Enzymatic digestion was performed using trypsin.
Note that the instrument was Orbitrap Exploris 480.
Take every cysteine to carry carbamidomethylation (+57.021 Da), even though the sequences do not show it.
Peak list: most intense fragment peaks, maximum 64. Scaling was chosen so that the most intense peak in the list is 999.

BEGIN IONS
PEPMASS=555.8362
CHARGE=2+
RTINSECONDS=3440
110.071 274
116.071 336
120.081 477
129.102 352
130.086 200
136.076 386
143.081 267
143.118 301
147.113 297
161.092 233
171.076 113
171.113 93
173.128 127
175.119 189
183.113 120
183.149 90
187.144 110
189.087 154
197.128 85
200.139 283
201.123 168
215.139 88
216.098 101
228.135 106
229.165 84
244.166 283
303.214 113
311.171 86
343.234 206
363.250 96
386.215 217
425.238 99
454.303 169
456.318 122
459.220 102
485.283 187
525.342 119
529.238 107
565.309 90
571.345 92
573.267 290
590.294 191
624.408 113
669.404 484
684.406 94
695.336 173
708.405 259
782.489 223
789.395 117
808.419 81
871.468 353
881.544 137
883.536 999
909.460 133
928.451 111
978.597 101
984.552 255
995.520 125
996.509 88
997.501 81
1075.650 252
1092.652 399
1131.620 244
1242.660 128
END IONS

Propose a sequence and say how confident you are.
QVTLIAVGPGR (very high)

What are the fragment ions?
- 175.12: y1
- 386.22: y4
- 485.28: y5
- 669.40: y7
- 883.54: y9
- 228.14: b2
- 311.17: b3-H2O
- 425.24: b4-NH3
- 200.14: a2